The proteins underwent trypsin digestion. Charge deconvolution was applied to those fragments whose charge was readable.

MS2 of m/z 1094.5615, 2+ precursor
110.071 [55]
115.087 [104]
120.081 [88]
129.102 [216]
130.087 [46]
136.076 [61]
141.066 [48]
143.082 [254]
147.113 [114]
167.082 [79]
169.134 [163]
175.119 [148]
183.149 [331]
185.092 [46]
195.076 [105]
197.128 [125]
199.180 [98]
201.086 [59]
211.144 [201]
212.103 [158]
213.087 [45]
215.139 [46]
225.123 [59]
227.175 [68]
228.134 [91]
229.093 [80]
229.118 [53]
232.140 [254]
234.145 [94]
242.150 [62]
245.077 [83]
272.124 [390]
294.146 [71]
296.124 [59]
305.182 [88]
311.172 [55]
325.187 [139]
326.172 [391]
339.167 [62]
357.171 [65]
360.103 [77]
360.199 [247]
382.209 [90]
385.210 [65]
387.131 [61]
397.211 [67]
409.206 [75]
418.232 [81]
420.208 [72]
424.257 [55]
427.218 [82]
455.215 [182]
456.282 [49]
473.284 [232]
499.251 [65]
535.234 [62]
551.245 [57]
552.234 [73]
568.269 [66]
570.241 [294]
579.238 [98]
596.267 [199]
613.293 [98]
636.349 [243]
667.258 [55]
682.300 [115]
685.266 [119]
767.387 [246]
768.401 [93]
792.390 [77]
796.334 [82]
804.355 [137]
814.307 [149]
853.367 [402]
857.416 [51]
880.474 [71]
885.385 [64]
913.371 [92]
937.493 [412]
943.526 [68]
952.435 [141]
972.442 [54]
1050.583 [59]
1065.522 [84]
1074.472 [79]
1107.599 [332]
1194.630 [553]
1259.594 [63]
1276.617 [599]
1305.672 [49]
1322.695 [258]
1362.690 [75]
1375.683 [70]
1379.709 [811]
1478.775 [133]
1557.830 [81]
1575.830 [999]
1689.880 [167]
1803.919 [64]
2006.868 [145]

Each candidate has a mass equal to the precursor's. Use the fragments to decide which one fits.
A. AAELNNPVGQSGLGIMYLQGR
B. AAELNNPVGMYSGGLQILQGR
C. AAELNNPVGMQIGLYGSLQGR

Select A (AAELNNPVGQSGLGIMYLQGR). How many b and y ions match? 22 for A, 15 for B and 15 for C.

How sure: 0.99
Labelled peaks: y(1) (175.119); y(2) (232.140); y(3) (360.199); y(4) (473.284); y(5) (636.349); y(6) (767.387); y(7) (880.474); y(8) (937.493); y(9) (1050.583); y(10) (1107.599); y(11) (1194.630); y(12) (1322.695); y(13) (1379.709); y(14) (1478.775); y(15) (1575.830); y(16) (1689.880); y(17) (1803.919); b(2) (143.082); b(3) (272.124); b(4) (385.210); b(5) (499.251); b(6) (613.293); y(12)-NH3 (1305.672); y(13)-NH3 (1362.690); y(15)-H2O (1557.830); b(6)-NH3 (596.267); b(8)-NH3 (792.390); a(2) (115.087); internal-PV-CO (169.134); internal-PV (197.128); internal-AE (201.086); internal-NP (212.103); internal-LN (228.134); internal-NN (229.093); internal-LQ (242.150); internal-NPV (311.172); internal-PVGQ (382.209); Imm-Y (136.076)